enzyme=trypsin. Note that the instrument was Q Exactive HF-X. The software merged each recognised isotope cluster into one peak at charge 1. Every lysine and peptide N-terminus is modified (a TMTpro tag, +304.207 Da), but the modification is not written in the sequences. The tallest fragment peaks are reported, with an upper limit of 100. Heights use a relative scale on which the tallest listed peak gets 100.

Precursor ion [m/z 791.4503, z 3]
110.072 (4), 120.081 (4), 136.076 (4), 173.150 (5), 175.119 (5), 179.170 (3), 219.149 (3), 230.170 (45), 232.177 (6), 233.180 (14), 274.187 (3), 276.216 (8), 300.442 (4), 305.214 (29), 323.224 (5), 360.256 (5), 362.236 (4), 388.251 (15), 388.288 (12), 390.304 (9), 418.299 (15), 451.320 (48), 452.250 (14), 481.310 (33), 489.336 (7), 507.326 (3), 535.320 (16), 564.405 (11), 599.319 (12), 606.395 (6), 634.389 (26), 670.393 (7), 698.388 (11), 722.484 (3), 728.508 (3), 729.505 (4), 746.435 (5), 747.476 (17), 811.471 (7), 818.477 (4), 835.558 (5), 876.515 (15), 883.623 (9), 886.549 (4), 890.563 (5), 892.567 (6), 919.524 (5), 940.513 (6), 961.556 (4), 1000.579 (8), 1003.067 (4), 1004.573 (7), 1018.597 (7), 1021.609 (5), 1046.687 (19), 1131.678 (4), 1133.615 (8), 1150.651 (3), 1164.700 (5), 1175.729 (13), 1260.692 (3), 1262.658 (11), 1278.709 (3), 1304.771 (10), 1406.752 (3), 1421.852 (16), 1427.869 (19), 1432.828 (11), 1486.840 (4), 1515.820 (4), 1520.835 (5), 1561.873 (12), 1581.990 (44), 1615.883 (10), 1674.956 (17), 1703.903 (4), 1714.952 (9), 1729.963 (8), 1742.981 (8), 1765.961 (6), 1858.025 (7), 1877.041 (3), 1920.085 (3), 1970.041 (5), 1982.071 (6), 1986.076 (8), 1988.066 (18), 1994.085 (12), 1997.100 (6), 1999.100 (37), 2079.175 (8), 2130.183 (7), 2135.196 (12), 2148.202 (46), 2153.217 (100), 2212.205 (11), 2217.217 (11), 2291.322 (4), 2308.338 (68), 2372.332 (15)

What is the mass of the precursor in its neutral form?
Taking the proton mass 1.00728 off the m/z and then multiplying by 3 gives 2371.329 Da.

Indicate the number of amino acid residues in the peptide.
Number of residues: 11.

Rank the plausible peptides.
M[Oxidation]FVLEQEEYKK, 99%

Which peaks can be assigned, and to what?
451.320: y1, 883.623: y2, 1046.687: y3, 1175.729: y4, 1304.771: y5, 1432.828: y6, 1561.873: y7, 1674.956: y8, 452.250: b1, 599.319: b2, 698.388: b3, 811.471: b4, 940.513: b5, 535.320: b2-CH4SO, 634.389: b3-CH4SO, 747.476: b4-CH4SO, 876.515: b5-CH4SO, 1004.573: b6-CH4SO, 1133.615: b7-CH4SO, 1262.658: b8-CH4SO, 1858.025: b10-CH4SO, 670.393: a3, 2372.332: precursor, 120.081: imm(F), 136.076: imm(Y), 305.214: cleaved tag

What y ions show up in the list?
y1, y2, y3, y4, y5, y6, y7 and y8.

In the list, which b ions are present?
b1, b2, b3, b4 and b5.

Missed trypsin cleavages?
1, after K10.

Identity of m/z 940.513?
That peak, m/z 940.513, is b5: the first 5 residues (MFVLE), charge 1+.